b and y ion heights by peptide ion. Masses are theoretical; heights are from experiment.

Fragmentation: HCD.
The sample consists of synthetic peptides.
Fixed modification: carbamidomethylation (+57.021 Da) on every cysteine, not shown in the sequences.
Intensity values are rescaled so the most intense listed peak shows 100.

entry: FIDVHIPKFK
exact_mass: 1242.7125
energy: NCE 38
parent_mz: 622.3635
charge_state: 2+
m_z: [147.113, 261.160, 294.181, 376.187, 519.329, 612.314, 632.413, 725.398, 769.472]
i: [44, 17, 38, 41, 100, 25, 13, 12, 12]
label: ["y1", "b2", "y2", "b3", "y4", "b5", "y5", "b6", "y6"]

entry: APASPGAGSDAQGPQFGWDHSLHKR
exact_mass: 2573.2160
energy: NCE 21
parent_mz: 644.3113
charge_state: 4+
m_z: [169.097, 175.119, 240.134, 327.166, 389.228, 424.219, 440.273, 446.741, 481.241, 503.257, 522.264, 539.781, 552.278, 564.950, 568.291, 588.629, 609.299, 641.826, 655.982, 674.989, 696.331, 698.668, 705.855, 750.026, 754.381, 777.448, 779.037, 782.892, 802.716, 811.358, 835.067, 846.921, 882.395, 939.953, 983.469, 1010.454, 1011.440, 1011.980, 1067.475]
i: [3, 1, 4, 29, 2, 1, 1, 1, 3, 32, 40, 1, 9, 14, 11, 7, 5, 11, 3, 2, 4, 1, 4, 13, 58, 2, 3, 100, 2, 27, 1, 22, 17, 2, 1, 9, 5, 1, 6]
label: ["b2", "y1", "b3", "b4", "y6++", "b5", "y3", "y7++", "b6", "y12+++", "y13+++", "y8++", "b7", "y14+++", "y9++", "y15+++", "b8", "y10++", "y17+++", "y18+++", "b9", "y19+++", "y11++", "y21+++", "y12++", "y6", "y22+++", "y13++", "y23+++", "b10", "y24+++", "y14++", "b11", "y16++", "y17++", "b12", "b21++", "y18++", "b13"]

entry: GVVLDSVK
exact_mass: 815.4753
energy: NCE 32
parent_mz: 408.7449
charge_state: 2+
m_z: [147.113, 157.097, 246.181, 256.166, 281.166, 330.700, 333.213, 448.240, 561.324, 571.309, 660.393, 670.377]
i: [34, 64, 22, 13, 1, 3, 54, 71, 96, 1, 100, 1]
label: ["y1", "b2", "y2", "b3", "y5++", "y6++", "y3", "y4", "y5", "b6", "y6", "b7"]

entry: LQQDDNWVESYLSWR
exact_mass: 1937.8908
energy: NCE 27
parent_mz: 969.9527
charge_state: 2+
m_z: [175.119, 242.150, 361.198, 370.208, 448.230, 485.235, 561.314, 600.262, 714.305, 724.378, 811.410, 849.381, 900.385, 913.411, 940.452, 999.453, 1039.521, 1128.496, 1215.528, 1225.600, 1339.643, 1378.591, 1454.670, 1491.675, 1569.697, 1697.755]
i: [13, 51, 17, 13, 54, 7, 30, 9, 6, 21, 50, 18, 13, 6, 100, 6, 86, 4, 2, 35, 21, 3, 16, 2, 27, 35]
label: ["y1", "b2", "y2", "b3", "y3", "b4", "y4", "b5", "b6", "y5", "y6", "y13++", "b7", "y14++", "y7", "b8", "y8", "b9", "b10", "y9", "y10", "b11", "y11", "b12", "y12", "y13"]